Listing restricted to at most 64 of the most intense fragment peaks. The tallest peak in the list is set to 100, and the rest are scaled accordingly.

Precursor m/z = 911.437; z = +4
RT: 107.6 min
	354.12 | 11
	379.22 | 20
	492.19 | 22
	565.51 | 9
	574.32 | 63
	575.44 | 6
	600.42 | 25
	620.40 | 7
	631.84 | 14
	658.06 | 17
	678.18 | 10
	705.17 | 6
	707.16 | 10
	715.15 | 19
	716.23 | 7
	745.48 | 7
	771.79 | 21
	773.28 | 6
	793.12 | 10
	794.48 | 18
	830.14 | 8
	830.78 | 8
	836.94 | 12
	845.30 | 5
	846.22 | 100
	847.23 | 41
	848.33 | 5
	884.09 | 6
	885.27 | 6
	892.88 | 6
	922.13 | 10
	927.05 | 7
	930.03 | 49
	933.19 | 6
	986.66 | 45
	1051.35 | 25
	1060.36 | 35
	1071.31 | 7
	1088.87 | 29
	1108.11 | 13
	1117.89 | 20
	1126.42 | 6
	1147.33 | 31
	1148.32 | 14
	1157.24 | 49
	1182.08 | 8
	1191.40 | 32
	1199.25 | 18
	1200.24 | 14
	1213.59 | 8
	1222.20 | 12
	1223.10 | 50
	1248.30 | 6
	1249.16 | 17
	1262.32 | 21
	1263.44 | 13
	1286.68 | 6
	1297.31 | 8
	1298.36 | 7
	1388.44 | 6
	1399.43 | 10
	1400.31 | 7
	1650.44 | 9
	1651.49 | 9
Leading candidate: (+229.16)-DIEQMPQQPTYVQALFDFDPQEDGELGFR (confidence 90%)
Modified residues: a TMT 6/10/11-plex tag on the N-terminus
Intensity explained: 61%
Cleavages seen: 16 of 28
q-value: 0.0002
Taxon: Mus musculus
Neutral mass: 3641.719 Da
Residues the ladder does not order: D1-Q4, P6-Q7, P9-A14, G24-E25, G27-R29
Fragment annotation: {"b5": 846.22, "y10^2": 574.32, "b14^2": 930.03, "b15^2": 986.66, "b5 iso1": 847.23, "b16^2": 1060.36, "b18^2": 1191.40, "y10": 1147.33, "y4": 492.19, "y11": 1262.32, "y3": 379.22, "b17^2": 1117.89, "b4": 715.15, "b8": 1199.25, "y11^2": 631.84, "b8 iso1": 1200.24, "y10 iso1": 1148.32, "y11 iso1": 1263.44, "y21^2": 1222.20, "y6": 678.18, "y24^2": 1399.43, "y8": 922.13, "y7": 793.12, "b20^2": 1297.31, "b18-H2O^2": 1182.08, "y21-H2O^2": 1213.59, "b7": 1071.31, "b4 iso1": 716.23, "y12^2": 705.17, "b19^2": 1248.30, "y22^2": 1286.68, "y15^2": 892.88}

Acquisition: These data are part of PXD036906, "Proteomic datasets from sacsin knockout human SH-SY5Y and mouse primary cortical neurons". The sample material stems from Mus musculus. Digestion of the proteins employed trypsin. Dissociation method: CID. Fragment m/z values are accurate only to about 0.5.